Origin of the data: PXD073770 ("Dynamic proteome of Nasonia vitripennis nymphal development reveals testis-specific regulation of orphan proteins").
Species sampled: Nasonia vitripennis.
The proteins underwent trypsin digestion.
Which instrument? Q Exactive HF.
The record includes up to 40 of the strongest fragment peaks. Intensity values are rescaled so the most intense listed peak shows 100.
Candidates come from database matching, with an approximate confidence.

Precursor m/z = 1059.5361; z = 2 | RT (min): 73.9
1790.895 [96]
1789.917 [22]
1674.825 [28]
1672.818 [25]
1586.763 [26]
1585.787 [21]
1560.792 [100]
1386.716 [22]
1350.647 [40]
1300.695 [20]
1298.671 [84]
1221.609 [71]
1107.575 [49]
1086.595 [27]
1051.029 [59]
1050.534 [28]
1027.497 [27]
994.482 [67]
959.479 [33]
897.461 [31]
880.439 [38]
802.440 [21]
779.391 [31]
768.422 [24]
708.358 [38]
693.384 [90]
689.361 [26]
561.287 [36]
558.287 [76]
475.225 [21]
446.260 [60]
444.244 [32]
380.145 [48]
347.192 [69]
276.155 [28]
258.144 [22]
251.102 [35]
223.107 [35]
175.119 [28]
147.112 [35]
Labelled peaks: 1560.79 -> y14 | 558.29 -> b5 | 1221.61 -> y11 | 347.19 -> y3 | 994.48 -> y9 | 446.26 -> y4 | 1051.03 -> p-NH3++ | 1107.58 -> y10 | 1350.65 -> y12 | 880.44 -> y8 | 708.36 -> y6 | 561.29 -> y5 | 147.11 -> y1 | 959.48 -> y17++ | 444.24 -> b4 | 779.39 -> y7 | 897.46 -> b8 | 1674.83 -> y15 | 276.16 -> y2 | 1050.53 -> p-H2O++ | 1672.82 -> b15 | 768.42 -> b7 | 258.14 -> y2-H2O
Shortlist:
#1 LSKDNPLENLNTAFDVAEK - 0.99
PTMs: none; Chemical formula: C92H148N24O33; Precursor error: -3.0 ppm; Share of listed intensity explained: 61%; Bonds covered: 15 of 18; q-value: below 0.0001; Neutral mass: 2117.058 Da